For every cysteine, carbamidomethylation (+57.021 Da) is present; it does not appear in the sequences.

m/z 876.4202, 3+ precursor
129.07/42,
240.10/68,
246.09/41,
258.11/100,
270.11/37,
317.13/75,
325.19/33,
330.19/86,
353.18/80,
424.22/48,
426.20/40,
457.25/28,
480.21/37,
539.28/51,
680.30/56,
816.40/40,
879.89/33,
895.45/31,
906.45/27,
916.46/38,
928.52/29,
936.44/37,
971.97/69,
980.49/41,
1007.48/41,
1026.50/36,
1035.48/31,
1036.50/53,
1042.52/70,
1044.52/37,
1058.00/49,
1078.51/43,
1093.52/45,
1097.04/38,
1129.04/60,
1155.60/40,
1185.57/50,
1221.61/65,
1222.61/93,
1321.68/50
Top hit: EQIAATAAISAGDQSIGDLIAEAM[Oxidation]DK + a sodium ion in place of a proton (+21.982 Da) (site open), low, 40%; else none of these, low, 60%
Measured neutral mass: 2626.239 Da
Peaks accounted for: AG internal at 129.07, b2-H2O at 240.10, b2 at 258.11, b3-H2O at 353.18, b4-H2O at 424.22, y4 at 480.21, y6 at 680.30, y17 2+ at 879.89, y18 2+ at 936.44, y19 2+ at 971.97, y20 2+ at 1007.48, y21 2+ at 1058.00, y10 at 1078.51, y22 2+ at 1093.52, y23-CH4SO 2+ at 1097.04, y23 2+ at 1129.04, y24 2+ at 1185.57

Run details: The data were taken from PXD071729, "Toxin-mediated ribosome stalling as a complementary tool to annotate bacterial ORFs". Organism: Mycobacterium tuberculosis H37Rv. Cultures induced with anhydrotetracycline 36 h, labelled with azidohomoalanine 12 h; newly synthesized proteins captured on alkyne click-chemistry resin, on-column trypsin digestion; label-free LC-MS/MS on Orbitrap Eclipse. Protease for the digest: trypsin. Spectra from Orbitrap Eclipse.